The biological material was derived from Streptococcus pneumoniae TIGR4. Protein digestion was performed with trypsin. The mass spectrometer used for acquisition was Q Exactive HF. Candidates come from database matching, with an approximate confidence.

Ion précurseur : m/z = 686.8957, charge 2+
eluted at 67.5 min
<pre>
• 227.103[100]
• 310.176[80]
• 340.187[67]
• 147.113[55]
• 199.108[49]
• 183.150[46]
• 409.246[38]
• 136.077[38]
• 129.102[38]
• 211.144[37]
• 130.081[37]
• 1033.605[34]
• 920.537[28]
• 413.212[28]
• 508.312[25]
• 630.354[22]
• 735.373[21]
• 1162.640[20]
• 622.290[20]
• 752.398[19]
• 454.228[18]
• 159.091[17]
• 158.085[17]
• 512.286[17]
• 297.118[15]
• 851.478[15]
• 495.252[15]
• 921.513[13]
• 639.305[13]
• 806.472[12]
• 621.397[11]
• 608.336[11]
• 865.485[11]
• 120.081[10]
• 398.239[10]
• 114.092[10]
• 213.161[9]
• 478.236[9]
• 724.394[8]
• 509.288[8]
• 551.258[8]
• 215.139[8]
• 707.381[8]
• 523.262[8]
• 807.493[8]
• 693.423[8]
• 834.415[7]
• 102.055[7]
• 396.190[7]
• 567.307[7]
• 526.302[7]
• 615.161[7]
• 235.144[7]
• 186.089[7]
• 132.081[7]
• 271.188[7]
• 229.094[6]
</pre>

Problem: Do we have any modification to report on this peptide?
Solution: No.

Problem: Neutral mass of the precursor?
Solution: Taking the proton mass 1.00728 off the m/z and then multiplying by 2 gives 1371.777 Da.

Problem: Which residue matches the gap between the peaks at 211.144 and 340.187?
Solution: The step is 129.043; glutamate (E) has residue mass 129.043 and matches it.

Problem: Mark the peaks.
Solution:
102.055,Imm-E
129.102,y1-H2O
136.077,Imm-Y
147.113,y1
183.150,a2
186.089,int(NA)
199.108,int(PE-CO)
211.144,b2
213.161,int(LV)
227.103,int(PE)
229.094,int(NN)
310.176,y2
340.187,b3
398.239,int(NALV)
409.246,y3
413.212,int(INNA)
454.228,int(PEIN)
508.312,y4
621.397,y5
630.354,y11++
639.305,int(PEINNA)
724.394,a7
735.373,b7-NH3
752.398,b7
806.472,y7
865.485,b8
1033.605,y9
1162.640,y10

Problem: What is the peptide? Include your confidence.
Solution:
* LPEINNALVVYK (prob. 0.99)

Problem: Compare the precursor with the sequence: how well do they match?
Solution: Computed m/z 686.8954, giving +0.5 ppm error.

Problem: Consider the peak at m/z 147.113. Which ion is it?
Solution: Identity of m/z 147.113: y1 - the last residue (K), charge 1+.

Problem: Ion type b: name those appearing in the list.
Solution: b2, b3, b7 and b8.